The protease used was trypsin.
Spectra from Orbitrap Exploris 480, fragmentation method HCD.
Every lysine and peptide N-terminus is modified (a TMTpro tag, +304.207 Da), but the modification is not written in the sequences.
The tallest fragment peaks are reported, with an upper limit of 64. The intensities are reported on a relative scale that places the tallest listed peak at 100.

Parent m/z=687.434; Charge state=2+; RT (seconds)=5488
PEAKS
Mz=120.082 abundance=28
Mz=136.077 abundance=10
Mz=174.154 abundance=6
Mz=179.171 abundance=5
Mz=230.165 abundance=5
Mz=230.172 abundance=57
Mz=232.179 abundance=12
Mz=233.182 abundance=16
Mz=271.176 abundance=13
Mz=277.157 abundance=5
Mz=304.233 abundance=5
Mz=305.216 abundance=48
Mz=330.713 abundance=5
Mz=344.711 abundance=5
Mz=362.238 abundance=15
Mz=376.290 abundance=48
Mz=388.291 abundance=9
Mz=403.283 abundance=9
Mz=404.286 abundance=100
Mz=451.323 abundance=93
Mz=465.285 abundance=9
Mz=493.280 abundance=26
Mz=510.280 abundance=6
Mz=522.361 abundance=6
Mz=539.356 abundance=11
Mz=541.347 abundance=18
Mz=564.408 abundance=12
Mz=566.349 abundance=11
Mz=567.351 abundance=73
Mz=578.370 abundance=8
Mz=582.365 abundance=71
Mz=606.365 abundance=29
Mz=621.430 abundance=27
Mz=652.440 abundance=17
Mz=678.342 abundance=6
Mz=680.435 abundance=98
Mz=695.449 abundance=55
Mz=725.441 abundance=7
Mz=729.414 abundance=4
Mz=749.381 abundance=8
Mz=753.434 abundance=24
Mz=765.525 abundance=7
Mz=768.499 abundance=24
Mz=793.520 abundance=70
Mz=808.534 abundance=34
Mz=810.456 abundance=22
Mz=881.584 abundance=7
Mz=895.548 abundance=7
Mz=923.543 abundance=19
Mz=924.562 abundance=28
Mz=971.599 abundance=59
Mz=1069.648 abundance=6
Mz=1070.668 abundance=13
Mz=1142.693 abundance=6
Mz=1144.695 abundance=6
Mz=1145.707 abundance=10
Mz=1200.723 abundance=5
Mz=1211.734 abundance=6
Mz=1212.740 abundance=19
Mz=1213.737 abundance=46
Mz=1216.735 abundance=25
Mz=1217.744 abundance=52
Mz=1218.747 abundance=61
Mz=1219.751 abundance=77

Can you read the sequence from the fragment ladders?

The precursor ion at m/z 687.434 carries charge 2+, so its neutral mass is 1372.853 Da.

The y series is read from the C-terminus and starts from water plus a proton (19.018):
y1 451.323: +432.305 = K(+304.21)
y2 564.408: +113.085 = L/I
y3 621.430: +57.022 = G
y4 768.499: +147.069 = F
y5 881.584: +113.085 = L/I
Interval from the last y ion to the full peptide (MH+): 492.28 = perhaps G + M, or S + T, after taking off the terminal +304.21 (order unknown)

The b-ion series, read from the N-terminus, with a start of 1.007 (one proton):
b1 362.238: +361.231 = G with the terminal +304.21
b2 493.280: +131.042 = M
b3 606.365: +113.085 = L/I
b4 753.434: +147.069 = F
b5 810.456: +57.022 = G
b6 923.543: +113.087 = L/I
Last b -> MH+ - H2O (whole peptide): 432.31 = K(+304.21)

The matched sequence, GMLFGLK, has a theoretical mass of 1372.840 Da. The masses do not tell L from I, so that choice is not read from the ladders.

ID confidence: near certain
Labelled peaks: 120.082 imm(F) | 305.216 whole tag | 362.238 b1 | 451.323 y1 | 465.285 a2 | 493.280 b2 | 564.408 y2 | 578.370 a3 | 606.365 b3 | 621.430 y3 | 725.441 a4 | 753.434 b4 | 768.499 y4 | 810.456 b5 | 881.584 y5 | 895.548 a6 | 923.543 b6